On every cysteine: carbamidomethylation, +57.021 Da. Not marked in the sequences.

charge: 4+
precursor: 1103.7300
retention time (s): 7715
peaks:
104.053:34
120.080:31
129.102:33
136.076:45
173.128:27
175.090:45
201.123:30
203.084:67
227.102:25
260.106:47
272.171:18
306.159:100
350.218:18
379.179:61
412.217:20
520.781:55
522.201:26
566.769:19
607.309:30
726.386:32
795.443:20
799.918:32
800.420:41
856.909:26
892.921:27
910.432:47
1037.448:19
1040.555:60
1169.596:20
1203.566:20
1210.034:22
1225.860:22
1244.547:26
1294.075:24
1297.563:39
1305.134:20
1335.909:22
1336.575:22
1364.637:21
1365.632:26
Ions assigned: 306.159 [y(2) +MR], 1040.555 [y(10)], 520.781 [y(10)++], 1169.596 [y(11) +E], 726.386 [y(14)++ +PGK], 799.918 [y(15)++ +F], 1364.637 [y(24)++], 203.084 [b(2) +MA], 260.106 [b(3) +G], 522.201 [b(5) +FD], 175.090 [a(2)], 227.102 [int EP], 412.217 [int PGKE], 104.053 [M immonium], 120.080 [F immonium], 136.076 [Y immonium], 800.420 [y(15)++ isotope]
Rank 1: MAGFDGSAWDEEEEEPPDHQYYNDFPGKEPPLGGVVDMR isolated at M+1, 60%

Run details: The biological source of the sample is Homo sapiens. Sample details: method: strong cation exchange fractionation; extract: strong cation exchange peptide fraction; fraction: SCX fraction 5. The digest was prepared with trypsin. Fragmentation mode: HCD.